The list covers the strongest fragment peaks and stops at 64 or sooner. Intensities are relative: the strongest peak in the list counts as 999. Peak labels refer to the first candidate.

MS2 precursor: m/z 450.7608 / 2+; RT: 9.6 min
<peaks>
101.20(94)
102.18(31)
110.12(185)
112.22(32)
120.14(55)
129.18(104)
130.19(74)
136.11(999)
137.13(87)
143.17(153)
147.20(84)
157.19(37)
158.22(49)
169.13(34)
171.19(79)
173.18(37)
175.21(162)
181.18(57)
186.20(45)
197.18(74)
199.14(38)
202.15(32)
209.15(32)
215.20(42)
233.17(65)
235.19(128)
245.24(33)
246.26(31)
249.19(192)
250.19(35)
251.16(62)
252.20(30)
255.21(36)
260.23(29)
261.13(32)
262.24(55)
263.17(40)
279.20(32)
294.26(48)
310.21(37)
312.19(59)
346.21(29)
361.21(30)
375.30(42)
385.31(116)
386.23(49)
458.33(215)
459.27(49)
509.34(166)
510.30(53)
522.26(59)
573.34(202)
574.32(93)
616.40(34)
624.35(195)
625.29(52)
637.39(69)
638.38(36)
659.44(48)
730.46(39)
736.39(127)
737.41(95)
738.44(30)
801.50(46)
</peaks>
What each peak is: 147.20 (y1), 260.23 (y2), 361.21 (y3), 458.33 (y4), 616.40 (y6), 730.46 (y7), 801.50 (y8), 171.19 (b2), 129.18 (y1-H2O), 522.26 (b6-H2O), 624.35 (b7-NH3), 736.39 (b8-H2O), 143.17 (a2), 459.27 (y4 iso1), 625.29 (b7-NH3 iso1)
Proposed sequence: VANSAPTLK
Confidence: 99%
Mods: none; Elemental formula: C39H69N11O13; Calculated mass: 899.5076 Da; Bond coverage: 7 of 8; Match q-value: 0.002; Protein's organism: Apis mellifera; Order not fixed by the main ion series: S4-A5

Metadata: The sample derives from Apis mellifera. Experimental condition: material: hemocytes; extract: cell-surface tryptic shaving peptides. Protein cleavage by trypsin. Spectra were recorded on Orbitrap Exploris 240 using HCD fragmentation. MS2 resolution: low (0.5 m/z tolerance).